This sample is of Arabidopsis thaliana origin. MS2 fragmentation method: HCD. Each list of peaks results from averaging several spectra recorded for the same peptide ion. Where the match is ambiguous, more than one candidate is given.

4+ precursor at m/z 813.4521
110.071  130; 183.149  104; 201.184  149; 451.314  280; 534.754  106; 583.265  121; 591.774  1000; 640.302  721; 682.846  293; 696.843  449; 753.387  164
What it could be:
- [+304.2054]-YFHSNDNPIIAGALLGVGIVNC[+57.0215]GIK[+304.2054] | 0.90
Mods: an iTRAQ 8-plex tag on the N-terminus, carbamidomethylation on C22 and an iTRAQ 8-plex tag on K25
Molecular formula: C133[13C]14H236N38[15N]2O40S
Explained intensity: 84%
Cleavages seen: 6 of 24
Source protein: 26S proteasome non-ATPase regulatory subunit 2 homolog A (RPN1A, Q9SIV2)
Residues: 437-461
Order taken from the database: Y1-D6, A11-I24
Assignments:
| m/z | ion |
|---|---|
| 110.07 | imm H |
| 451.31 | y1 |
| 534.75 | b6++ |
| 583.27 | b7-NH3++ |
| 591.77 | b7++ |
| 640.30 | b8++ |
| 696.84 | b9++ |
| 753.39 | b10++ |